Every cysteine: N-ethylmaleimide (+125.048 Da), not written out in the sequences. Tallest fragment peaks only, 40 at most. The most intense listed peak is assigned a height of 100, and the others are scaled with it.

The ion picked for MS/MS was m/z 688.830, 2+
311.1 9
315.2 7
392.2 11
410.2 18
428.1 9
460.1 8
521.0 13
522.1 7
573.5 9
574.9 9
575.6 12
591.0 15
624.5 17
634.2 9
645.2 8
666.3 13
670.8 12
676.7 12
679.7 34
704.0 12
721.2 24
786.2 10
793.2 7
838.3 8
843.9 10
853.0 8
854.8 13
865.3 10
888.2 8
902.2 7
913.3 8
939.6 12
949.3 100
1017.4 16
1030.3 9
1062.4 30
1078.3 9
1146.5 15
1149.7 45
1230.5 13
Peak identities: 392.2: y3+; 521.0: y4+; 634.2: y5+; 721.2: y6+; 949.3: y7+; 1062.4: y8+; 1149.7: y9+; 315.2: b4+; 428.1: b5+; 1230.5: b11+; 410.2: b5-H2O+; 838.3: b8-H2O+; 679.7: parent-H2O++
Candidates, best first:
#1 AGVSICSLENMK (prob. 0.99)
Modifications: only the fixed ones
Elemental formula: C57H97N15O20S2
Theoretical neutral mass: 1375.6476 Da
Share of listed intensity explained: 53%
Cleavages seen: 8 of 11
Observed mass: 1375.645 Da

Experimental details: The peptides result from digestion with trypsin. The fragmentation method was CID, and the measurements were made on Orbitrap Fusion Lumos. Fragments were measured at unit resolution, so match them within 0.5 m/z.